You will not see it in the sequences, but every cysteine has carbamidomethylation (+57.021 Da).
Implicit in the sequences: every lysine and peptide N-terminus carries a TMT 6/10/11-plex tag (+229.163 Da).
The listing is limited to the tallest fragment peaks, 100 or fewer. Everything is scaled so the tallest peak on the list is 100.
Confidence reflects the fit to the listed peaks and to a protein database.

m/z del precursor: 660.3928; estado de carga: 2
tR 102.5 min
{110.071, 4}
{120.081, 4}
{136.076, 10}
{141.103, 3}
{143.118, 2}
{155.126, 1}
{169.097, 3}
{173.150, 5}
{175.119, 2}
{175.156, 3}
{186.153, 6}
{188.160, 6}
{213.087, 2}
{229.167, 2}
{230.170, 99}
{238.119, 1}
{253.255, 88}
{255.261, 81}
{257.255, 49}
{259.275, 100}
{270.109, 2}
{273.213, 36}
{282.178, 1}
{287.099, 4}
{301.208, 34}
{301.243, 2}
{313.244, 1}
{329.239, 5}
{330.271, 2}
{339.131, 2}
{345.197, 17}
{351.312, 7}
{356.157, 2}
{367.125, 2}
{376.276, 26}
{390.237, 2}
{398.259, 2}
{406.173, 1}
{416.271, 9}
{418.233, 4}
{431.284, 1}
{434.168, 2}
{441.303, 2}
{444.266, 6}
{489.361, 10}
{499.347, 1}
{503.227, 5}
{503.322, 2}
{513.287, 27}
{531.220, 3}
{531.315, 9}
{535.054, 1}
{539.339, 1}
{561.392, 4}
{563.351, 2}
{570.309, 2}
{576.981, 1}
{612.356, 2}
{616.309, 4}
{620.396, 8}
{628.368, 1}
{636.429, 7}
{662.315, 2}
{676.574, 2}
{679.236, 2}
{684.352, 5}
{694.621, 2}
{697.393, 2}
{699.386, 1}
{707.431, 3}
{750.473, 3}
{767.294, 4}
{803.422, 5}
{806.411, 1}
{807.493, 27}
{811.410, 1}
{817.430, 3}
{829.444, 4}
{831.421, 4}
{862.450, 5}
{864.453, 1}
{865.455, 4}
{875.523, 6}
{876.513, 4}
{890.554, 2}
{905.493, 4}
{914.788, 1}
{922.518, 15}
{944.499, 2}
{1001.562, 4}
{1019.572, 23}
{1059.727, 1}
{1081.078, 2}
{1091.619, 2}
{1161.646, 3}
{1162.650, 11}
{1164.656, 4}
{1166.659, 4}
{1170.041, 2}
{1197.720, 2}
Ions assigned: 120.081 (F immonium); 230.170 (tag ion); 270.109 (int(PN(+0.98)G)); 273.213 (a1); 287.099 (int(N(+0.98)GN)); 301.208 (b1); 376.276 (y1); 398.259 (b2); 434.168 (int(N(+0.98)GNF)); 489.361 (y2); 513.287 (b3); 531.220 (int(PN(+0.98)GNF)); 570.309 (b4); 636.429 (y3); 684.352 (b5); 750.473 (y4); 803.422 (a6); 807.493 (y5); 831.421 (b6); 905.493 (y6-NH3); 922.518 (y6); 944.499 (b7); 1019.572 (y7)
Top hit: APN(+0.98)GNFLK (99%)
PTMs: deamidation on N3; Formula: C55[13C]8H100N12[15N]2O16; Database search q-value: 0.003; Neutral mass: 1318.771 Da; Order taken from the database: none

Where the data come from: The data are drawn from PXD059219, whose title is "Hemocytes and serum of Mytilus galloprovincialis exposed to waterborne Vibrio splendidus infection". The sample under study is from Mytilus galloprovincialis. Digest: trypsin. The spectra were recorded on LTQ Orbitrap Elite.